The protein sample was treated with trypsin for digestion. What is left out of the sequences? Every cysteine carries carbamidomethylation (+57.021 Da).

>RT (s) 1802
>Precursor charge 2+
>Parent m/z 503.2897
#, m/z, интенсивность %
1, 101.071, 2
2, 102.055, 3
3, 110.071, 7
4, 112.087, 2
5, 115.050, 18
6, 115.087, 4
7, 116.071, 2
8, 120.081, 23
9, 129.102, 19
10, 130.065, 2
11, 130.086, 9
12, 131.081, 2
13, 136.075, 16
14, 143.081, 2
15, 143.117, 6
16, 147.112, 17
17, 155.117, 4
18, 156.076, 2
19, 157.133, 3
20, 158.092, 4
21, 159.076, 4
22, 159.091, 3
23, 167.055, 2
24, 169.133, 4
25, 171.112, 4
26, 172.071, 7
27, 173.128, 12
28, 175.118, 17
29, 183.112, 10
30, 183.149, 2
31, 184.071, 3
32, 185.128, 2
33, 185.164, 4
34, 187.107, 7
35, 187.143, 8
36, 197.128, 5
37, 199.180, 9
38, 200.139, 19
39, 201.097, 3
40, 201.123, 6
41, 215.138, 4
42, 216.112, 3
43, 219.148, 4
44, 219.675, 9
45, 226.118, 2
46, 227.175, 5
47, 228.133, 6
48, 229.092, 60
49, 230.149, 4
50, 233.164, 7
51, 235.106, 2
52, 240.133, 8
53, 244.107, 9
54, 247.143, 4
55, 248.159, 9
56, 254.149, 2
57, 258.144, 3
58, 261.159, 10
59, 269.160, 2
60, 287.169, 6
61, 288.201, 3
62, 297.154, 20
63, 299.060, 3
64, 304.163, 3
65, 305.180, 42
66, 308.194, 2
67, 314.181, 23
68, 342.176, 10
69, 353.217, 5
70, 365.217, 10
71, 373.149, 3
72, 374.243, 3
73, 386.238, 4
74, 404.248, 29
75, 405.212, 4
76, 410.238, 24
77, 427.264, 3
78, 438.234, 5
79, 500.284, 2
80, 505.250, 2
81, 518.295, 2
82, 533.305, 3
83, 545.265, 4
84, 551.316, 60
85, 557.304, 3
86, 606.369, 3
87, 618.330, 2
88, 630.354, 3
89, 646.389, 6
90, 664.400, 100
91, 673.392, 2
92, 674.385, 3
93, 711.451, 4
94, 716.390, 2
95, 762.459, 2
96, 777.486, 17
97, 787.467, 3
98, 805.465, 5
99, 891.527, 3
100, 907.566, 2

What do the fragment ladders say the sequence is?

Precursor m/z 503.2897 at 2+ works out to 1004.565 Da neutral mass.

The y ions, taken from the C-terminus, build up from water plus a proton (19.018):
y1 147.112: +128.094 = K
y2 248.159: +101.047 = T
y3 305.180: +57.021 = G
y4 404.248: +99.068 = V
y5 551.316: +147.068 = F
y6 664.400: +113.084 = L/I
y7 777.486: +113.086 = L/I
y8 891.527: +114.041 = N
Delta mass, final y ion to intact peptide (MH+): 114.05 = perhaps N, or G + G

Stepping through the b ions from the N-terminus, beginning from a proton (1.007):
b ion 115.050: +114.043 = perhaps N, or G + G
b ion 229.092: +114.042 = N
b ion 342.176: +113.084 = L/I

These steps get as far as [114.043]NLLFVGTK, leaving the gaps open. L is written for L/I.

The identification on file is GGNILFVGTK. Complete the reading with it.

Gap 114.043 -> GG (114.043)
The peptide's calculated mass is 1004.565 Da.

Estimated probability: 99%
Peaks accounted for: y1+ at 147.112, y2+ at 248.159, y3+ at 305.180, y4+ at 404.248, y5+ at 551.316, y6+ at 664.400, y7+ at 777.486, y8+ at 891.527, b2+ at 115.050, b3+ at 229.092, b4+ at 342.176, y1-H2O+ at 129.102, y1-NH3+ at 130.086, y2-H2O+ at 230.149, y3-H2O+ at 287.169, y4-H2O+ at 386.238, y5-H2O+ at 533.305, y6-H2O+ at 646.389, b5-NH3+ at 438.234, a3+ at 201.097, a4+ at 314.181, GT-CO internal at 131.081, GT internal at 159.076, GN internal at 172.071, IL-CO internal at 199.180, NI-CO internal at 200.139, FV-CO internal at 219.148, IL internal at 227.175, NI internal at 228.133, LF-CO internal at 233.164, VGT-H2O internal at 240.133, FV internal at 247.143, VGT internal at 258.144, LF internal at 261.159, FVG internal at 304.163, ILF internal at 374.243, FVGT internal at 405.212, imm(F) at 120.081